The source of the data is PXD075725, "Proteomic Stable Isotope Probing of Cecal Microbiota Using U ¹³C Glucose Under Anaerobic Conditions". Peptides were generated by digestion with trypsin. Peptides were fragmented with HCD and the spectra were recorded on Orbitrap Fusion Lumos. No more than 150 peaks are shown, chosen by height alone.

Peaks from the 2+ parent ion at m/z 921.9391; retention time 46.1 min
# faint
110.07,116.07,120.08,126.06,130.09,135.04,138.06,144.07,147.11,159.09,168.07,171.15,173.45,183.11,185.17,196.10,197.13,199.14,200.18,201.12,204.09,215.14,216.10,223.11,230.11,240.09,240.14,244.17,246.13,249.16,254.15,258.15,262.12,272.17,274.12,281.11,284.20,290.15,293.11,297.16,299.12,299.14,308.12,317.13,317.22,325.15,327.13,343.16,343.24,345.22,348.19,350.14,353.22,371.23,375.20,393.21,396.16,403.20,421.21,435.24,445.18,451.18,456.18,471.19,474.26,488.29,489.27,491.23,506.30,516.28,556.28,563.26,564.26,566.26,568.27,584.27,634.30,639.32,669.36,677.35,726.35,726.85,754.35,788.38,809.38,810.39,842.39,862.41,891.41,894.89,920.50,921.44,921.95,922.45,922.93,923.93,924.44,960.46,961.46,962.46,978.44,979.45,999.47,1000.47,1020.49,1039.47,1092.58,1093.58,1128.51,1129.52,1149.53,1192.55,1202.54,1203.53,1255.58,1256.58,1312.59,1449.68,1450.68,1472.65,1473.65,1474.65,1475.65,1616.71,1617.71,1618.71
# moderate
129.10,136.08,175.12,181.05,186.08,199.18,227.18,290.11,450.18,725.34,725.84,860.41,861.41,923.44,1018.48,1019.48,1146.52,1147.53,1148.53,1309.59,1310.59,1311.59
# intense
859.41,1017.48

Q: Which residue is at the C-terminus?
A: R, arginine.

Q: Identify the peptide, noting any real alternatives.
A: LLGSYYEGTPQALC[Carbamidomethyl]DR
Est. probability: 99%

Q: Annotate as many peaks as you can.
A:
ion	m/z
y(1)+	175.12
y(2)+	290.15
y(3)+	450.18
y(4)+	563.26
y(5)+	634.30
y(7)+	859.41
y(8)+	960.46
y(9)+	1017.48
y(10)+	1146.52
y(11)+	1309.59
y(12)+	1472.65
y(14)+	1616.71
b(2)+	227.18
b(3)+	284.20
b(4)+	371.23
y(7)-NH3+	842.39
y(9)-H2O+	999.47
y(10)-H2O+	1128.51
b(4)-H2O+	353.22
b(5)-H2O+	516.28
b(11)-NH3+	1192.55
a(2)+	199.18
a(4)+	343.24
parent++	921.95
internal LGS-H2O	240.14
internal LC[Carbamidomethyl]-CO	246.13
internal LGS	258.15
internal LC[Carbamidomethyl]	274.12
internal GSY-H2O	290.11
internal YE	293.11
internal PQA	297.16
internal YY-CO	299.14
internal GSY	308.12
internal YY	327.13
internal YEG	350.14
internal LGSY	421.21
internal YEGT	451.18
internal YYE	456.18
internal GSYY	471.19
imm. Y	136.08
a(2)+ isotope	200.18
y(4)+ isotope	564.26
y(7)+ isotope	860.41
y(7)+ 2nd isotope	861.41
y(7)+ 3rd isotope	862.41
parent++ isotope	922.45
y(8)+ isotope	961.46
y(8)+ 2nd isotope	962.46
y(9)-H2O+ isotope	1000.47
y(9)+ isotope	1018.48
y(9)+ 2nd isotope	1019.48
y(9)+ 3rd isotope	1020.49
y(10)-H2O+ isotope	1129.52
y(10)+ isotope	1147.53
y(10)+ 2nd isotope	1148.53
y(10)+ 3rd isotope	1149.53
y(11)+ isotope	1310.59
y(11)+ 2nd isotope	1311.59
y(11)+ 3rd isotope	1312.59
y(12)+ isotope	1473.65
y(12)+ 2nd isotope	1474.65
y(12)+ 3rd isotope	1475.65
y(14)+ isotope	1617.71
y(14)+ 2nd isotope	1618.71

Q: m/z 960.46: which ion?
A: The peak at m/z 960.46 comes from y(8)+, that is, the last 8 residues (TPQALCDR), charge 1+.

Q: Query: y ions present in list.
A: y1, y2, y3, y4, y5, y7, y8, y9, y10, y11, y12 and y14.

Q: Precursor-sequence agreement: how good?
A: The computed m/z is 921.9382; the error is therefore +1.0 ppm.